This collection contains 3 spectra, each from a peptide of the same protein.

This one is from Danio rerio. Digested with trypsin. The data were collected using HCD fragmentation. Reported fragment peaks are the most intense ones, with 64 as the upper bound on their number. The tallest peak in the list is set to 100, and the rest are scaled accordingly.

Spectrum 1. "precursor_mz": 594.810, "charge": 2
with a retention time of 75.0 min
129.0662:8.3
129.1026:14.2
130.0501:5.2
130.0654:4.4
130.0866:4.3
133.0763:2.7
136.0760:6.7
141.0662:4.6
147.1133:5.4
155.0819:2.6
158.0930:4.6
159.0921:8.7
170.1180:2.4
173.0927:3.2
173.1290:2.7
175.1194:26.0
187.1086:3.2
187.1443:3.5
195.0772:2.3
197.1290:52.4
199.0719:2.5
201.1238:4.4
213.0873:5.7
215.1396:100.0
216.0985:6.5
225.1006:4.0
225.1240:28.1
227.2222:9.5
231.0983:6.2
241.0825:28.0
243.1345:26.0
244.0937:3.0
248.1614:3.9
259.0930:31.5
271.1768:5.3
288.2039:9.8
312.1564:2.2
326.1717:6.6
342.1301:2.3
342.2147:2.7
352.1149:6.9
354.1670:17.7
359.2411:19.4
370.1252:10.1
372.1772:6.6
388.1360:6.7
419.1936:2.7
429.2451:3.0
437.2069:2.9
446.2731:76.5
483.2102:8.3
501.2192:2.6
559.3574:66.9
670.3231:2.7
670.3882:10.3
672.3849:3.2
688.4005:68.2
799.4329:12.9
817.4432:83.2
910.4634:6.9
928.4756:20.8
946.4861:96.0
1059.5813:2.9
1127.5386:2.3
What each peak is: 175.1194 y1, 288.2039 y2, 359.2411 y3, 446.2731 y4, 559.3574 y5, 688.4005 y6, 817.4432 y7, 946.4861 y8, 243.1345 b2, 372.1772 b3, 501.2192 b4, 158.0930 y1-NH3, 271.1768 y2-NH3, 342.2147 y3-NH3, 429.2451 y4-NH3, 670.3882 y6-H2O, 799.4329 y7-H2O, 928.4756 y8-H2O, 225.1240 b2-H2O, 354.1670 b3-H2O, 483.2102 b4-H2O, 215.1396 a2, 173.1290 LS-CO internal, 201.1238 LS internal, 231.0983 EE-CO internal, 241.0825 EE-H2O internal, 259.0930 EE internal, 370.1252 EEE-H2O internal, 388.1360 EEE internal
Call: ELEEELSALR, secure

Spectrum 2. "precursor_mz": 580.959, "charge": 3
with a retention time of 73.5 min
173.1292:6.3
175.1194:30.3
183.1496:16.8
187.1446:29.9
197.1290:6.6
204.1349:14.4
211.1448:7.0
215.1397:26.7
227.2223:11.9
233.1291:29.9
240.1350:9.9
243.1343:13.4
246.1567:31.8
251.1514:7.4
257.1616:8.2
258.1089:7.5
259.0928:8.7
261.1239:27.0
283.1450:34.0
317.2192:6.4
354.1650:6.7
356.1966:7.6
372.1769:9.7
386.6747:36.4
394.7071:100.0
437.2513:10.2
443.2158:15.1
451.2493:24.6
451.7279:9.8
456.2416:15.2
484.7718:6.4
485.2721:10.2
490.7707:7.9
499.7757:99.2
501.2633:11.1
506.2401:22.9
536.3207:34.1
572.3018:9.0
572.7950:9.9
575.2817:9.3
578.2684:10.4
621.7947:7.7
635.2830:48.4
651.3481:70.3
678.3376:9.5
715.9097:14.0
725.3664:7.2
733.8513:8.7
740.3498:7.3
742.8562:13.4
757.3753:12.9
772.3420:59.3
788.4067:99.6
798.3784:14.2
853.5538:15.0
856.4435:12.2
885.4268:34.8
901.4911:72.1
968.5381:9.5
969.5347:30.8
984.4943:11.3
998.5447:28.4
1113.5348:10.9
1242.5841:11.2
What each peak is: 175.1194 y1, 246.1567 y2, 506.2401 y4, 635.2830 y5, 772.3420 y6, 386.6747 y6^2, 885.4268 y7, 443.2158 y7^2, 984.4943 y8, 1113.5348 y9, 1242.5841 y10, 621.7947 y10^2, 678.3376 y11^2, 742.8562 y12^2, 257.1616 b2, 757.3753 b6, 856.4435 b7, 969.5347 b8, 485.2721 b8^2, 733.8513 y12-H2O^2, 798.3784 y13-NH3^2, 240.1350 b2-NH3, 740.3498 b6-NH3, 575.2817 prec-NH3^3, 354.1650 ELE-H2O internal, 372.1769 ELE internal
Call: KQELEEVLHEMEAR, secure

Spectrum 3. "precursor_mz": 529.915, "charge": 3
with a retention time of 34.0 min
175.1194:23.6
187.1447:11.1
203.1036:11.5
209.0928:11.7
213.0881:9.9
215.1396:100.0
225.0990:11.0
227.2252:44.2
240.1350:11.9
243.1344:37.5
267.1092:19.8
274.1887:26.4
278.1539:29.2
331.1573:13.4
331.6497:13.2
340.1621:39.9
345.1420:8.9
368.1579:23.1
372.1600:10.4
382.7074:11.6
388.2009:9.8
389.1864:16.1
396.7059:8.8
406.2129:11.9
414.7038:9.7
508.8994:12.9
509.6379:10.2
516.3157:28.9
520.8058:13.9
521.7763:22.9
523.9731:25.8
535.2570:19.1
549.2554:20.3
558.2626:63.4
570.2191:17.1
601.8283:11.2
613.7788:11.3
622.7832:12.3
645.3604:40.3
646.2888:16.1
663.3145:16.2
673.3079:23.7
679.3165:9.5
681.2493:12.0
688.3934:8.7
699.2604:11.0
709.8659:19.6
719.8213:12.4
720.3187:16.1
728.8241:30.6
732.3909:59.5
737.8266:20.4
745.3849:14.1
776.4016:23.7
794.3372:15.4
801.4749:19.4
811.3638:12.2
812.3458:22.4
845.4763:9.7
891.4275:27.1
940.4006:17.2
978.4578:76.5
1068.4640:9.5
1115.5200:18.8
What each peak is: 278.1539 y2, 406.2129 y3, 535.2570 y4, 663.3145 y5, 776.4016 y6, 891.4275 y7, 978.4578 y8, 1115.5200 y9, 558.2626 y9^2, 622.7832 y10^2, 673.3079 y11^2, 737.8266 y12^2, 243.1344 b2, 812.3458 b7, 388.2009 y3-H2O, 389.1864 y3-NH3, 646.2888 y5-NH3, 549.2554 y9-H2O^2, 613.7788 y10-H2O^2, 728.8241 y12-H2O^2, 794.3372 b7-H2O, 215.1396 a2, 225.0990 HS internal, 267.1092 EH internal, 368.1579 TEH internal
Call: LETEHSDLQEQMK, secure

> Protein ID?
Myosin-11 isoform X1 (myh11b, A0A8M6Z539).